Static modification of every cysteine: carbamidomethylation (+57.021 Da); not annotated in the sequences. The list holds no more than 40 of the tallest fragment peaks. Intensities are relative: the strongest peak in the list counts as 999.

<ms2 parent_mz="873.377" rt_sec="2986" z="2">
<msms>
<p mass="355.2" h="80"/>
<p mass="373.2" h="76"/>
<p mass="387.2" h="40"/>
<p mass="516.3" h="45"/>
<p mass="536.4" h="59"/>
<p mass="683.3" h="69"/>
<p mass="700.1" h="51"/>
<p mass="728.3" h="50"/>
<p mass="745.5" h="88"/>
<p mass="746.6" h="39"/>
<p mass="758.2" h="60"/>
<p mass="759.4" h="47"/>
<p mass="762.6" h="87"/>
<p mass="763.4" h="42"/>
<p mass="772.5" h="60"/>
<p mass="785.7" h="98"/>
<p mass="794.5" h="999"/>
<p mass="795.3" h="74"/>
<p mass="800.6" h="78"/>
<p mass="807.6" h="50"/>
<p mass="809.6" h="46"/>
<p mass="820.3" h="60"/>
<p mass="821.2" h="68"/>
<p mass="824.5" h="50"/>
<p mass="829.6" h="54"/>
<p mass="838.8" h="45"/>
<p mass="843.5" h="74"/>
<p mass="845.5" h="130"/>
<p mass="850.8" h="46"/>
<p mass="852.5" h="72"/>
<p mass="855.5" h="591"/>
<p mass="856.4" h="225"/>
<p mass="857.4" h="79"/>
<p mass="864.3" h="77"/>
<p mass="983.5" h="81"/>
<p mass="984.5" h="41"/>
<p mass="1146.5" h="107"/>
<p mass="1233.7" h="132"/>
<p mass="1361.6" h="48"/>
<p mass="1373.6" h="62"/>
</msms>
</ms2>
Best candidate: ASPEQSYQGDM[Oxidation]YPTR (prob. 99%)
Monoisotopic mass: 1744.7363 Da | Share of listed intensity explained: 67% | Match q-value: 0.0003 | Neutral mass: 1744.739 Da | Residues the ladder does not order: A1-S2, P3-E4, G9-D10, P13-R15
Peak identities:
y3-H2O	355.2
y3	373.2
y4	536.4
y5	683.3
b7-H2O	745.5
b7-H2O M+1	746.6
y13-H2O^2+	785.7
y13^2+	794.5
y7	855.5
y7 M+1	856.4
p-H2O^2+	864.3
y8	983.5
y8 M+1	984.5
y9	1146.5
y10	1233.7
y11	1361.6
b12	1373.6

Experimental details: Derived from Canis lupus familiaris. Conditions of this sample: strain: MDCK; material: extracellular vesicles from conditioned medium; medium: MEM with 5% exosome-depleted FBS; extract: ultracentrifugation pellet, tryptic digest. Enzyme: trypsin. The instrument was LTQ Orbitrap Elite. Fragment masses are of low resolution, good to about 0.5 m/z.